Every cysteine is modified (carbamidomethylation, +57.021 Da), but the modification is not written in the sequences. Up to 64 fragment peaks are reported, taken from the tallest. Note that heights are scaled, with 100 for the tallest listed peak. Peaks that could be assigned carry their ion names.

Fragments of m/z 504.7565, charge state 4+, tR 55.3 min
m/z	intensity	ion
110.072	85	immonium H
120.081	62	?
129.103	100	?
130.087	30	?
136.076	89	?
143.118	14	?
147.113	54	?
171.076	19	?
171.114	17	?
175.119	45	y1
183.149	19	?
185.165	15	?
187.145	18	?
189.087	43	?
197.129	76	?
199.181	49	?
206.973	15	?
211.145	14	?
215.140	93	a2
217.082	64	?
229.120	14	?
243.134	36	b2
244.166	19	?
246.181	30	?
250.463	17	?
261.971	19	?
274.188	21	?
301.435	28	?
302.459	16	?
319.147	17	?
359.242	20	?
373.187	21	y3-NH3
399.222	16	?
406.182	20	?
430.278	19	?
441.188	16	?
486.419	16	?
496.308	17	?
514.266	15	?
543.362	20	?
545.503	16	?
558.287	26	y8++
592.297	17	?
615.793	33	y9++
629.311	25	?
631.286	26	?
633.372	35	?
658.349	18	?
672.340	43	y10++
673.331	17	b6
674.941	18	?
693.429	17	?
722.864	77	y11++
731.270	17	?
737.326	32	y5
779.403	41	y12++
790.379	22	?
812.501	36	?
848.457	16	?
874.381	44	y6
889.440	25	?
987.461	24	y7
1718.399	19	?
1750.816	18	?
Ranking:
- LESELTIDKLHEW(diox)TNR: 0.85
Modified residues: dioxidation on W13 | Chemical formula: C87H138N24O31 | Backbone bonds with an ion: 10 of 15 | From protein: Leukocyte elastase inhibitor isoform X1 (serpinb1, A0AC58I2K6) | Residues: 246-261 | Organism: Danio rerio | Neutral mass: 2014.997 Da

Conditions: The sample material stems from Danio rerio. Conditions of this sample: material: gastrointestinal tract. Protease used: trypsin. Acquired on Q Exactive HF with HCD.